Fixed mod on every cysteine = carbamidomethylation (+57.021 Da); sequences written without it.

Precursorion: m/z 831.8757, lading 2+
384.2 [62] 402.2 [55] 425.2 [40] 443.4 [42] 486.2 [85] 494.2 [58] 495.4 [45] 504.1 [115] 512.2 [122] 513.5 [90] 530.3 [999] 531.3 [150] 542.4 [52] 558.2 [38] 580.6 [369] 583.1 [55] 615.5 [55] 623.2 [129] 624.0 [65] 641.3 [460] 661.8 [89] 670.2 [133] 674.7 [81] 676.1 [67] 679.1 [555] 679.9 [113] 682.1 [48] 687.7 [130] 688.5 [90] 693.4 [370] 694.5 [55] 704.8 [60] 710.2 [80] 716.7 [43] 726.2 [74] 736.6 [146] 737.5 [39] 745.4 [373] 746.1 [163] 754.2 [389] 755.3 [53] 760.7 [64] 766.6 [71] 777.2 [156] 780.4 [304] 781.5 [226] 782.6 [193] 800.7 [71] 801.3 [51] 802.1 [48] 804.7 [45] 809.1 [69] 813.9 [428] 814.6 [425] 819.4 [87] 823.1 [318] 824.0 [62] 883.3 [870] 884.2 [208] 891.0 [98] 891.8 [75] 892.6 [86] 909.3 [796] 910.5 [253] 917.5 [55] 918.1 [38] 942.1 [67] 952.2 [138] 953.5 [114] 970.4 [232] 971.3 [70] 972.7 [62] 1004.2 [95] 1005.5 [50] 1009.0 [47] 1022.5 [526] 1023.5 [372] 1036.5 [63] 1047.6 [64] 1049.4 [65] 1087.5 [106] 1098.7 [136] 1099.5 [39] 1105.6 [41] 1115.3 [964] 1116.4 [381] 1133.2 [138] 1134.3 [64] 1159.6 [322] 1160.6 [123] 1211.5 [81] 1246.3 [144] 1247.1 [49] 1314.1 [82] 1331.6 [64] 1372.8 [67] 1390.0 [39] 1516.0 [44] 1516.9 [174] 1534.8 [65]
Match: [+42.0106]-MDQSHLESYPTGQK - 99%
Formula: C70H107N19O26S
Error: +0.8 ppm
Intensity explained: 51%
Cleavages seen: 9 of 13
Source protein: Tumor protein D52-like 3 (Trpd52l3, Q9CQ14)
Position in protein: 1-14
Interpreted peaks:
m/z 530.3: y5
m/z 693.4: y6
m/z 780.4: y7
m/z 909.3: y8
m/z 1022.5: y9
m/z 1159.6: y10
m/z 580.6: y10(2+)
m/z 687.7: y12(2+)
m/z 745.4: y13(2+)
m/z 504.1: b4
m/z 641.3: b5
m/z 754.2: b6
m/z 883.3: b7
m/z 970.4: b8
m/z 1331.6: b11
m/z 486.2: b4-18
m/z 623.2: b5-18
m/z 512.2: y5-18 or y9(2+)
m/z 823.1: precursor-18(2+)
m/z 531.3: y5 iso1
m/z 624.0: b5-18 iso1
m/z 694.5: y6 iso1
m/z 755.3: b6 iso1
m/z 884.2: b7 iso1
m/z 910.5: y8 iso1
m/z 971.3: b8 iso1
m/z 1023.5: y9 iso1
m/z 1160.6: y10 iso1

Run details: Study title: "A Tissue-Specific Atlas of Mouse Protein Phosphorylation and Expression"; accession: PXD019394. Sample from Mus musculus. Protein cleavage by trypsin. How were the spectra acquired? On LTQ Orbitrap, using CID. Fragment masses are of low resolution, good to about 0.5 m/z.